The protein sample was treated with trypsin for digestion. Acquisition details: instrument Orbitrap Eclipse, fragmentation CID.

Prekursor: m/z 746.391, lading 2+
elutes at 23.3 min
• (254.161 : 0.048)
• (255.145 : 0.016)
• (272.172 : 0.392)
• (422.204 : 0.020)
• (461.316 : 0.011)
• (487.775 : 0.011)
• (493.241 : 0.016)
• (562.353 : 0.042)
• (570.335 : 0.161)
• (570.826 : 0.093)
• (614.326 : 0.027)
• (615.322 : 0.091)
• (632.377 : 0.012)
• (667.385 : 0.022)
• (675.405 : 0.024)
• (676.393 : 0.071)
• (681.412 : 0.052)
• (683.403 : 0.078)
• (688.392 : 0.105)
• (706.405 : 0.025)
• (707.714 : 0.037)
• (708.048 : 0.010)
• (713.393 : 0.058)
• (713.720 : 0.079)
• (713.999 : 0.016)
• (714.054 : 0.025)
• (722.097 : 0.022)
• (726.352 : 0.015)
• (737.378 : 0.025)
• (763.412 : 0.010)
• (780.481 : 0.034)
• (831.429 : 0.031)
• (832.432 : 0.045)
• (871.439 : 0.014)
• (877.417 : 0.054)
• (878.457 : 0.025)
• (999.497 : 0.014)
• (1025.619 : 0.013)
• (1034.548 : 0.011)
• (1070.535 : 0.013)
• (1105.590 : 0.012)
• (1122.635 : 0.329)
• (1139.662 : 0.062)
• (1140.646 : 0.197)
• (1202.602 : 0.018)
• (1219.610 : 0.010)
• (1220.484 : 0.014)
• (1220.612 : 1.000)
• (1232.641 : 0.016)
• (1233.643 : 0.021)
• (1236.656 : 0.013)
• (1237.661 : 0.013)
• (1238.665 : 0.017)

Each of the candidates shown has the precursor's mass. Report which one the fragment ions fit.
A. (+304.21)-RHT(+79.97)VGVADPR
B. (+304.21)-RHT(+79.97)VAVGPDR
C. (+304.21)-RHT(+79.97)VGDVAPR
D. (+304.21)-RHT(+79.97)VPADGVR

The answer is A. Ion matches (b and y): 8 for A, 5 for B, 6 for C and 4 for D.

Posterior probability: 99%
Matched peaks: b(8) 1220.612 | y(2) 272.172 | b(8)-H3PO4 1122.635 | y(7) 713.393 | b(3)-H3PO4 681.412 | y(2)-H2O 254.161 | b(4)-H3PO4 780.481 | y(6) 614.326 | b(4) 878.457 | b(8)-H2O 1202.602 | y(2)-NH3 255.145 | b(7) 1105.590 | b(6) 1034.548 | b(1) 461.316